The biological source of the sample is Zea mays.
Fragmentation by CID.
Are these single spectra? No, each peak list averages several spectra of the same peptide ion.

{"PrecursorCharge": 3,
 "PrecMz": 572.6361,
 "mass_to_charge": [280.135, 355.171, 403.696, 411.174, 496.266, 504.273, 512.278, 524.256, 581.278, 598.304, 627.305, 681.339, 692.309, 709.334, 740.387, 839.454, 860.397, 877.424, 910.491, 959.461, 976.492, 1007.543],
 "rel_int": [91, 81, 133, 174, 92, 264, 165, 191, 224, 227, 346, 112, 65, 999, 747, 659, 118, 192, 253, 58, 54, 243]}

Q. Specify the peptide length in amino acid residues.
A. Number of residues: 16.

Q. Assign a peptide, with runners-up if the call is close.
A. AAHMLGQPAVLDFFAK, probability 0.99

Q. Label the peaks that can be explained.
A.
  280.14 b3
  355.17 b7^2+
  403.70 b8^2+
  411.17 b4
  496.27 a5
  504.27 y9^2+
  512.28 y4
  524.26 b5
  581.28 b6
  627.31 y5
  681.34 a7
  692.31 b7-NH3
  709.33 b7
  740.39 y6
  839.45 y7
  860.40 b9-NH3
  877.42 b9
  910.49 y8
  959.46 b10-NH3
  976.49 b10
  1007.54 y9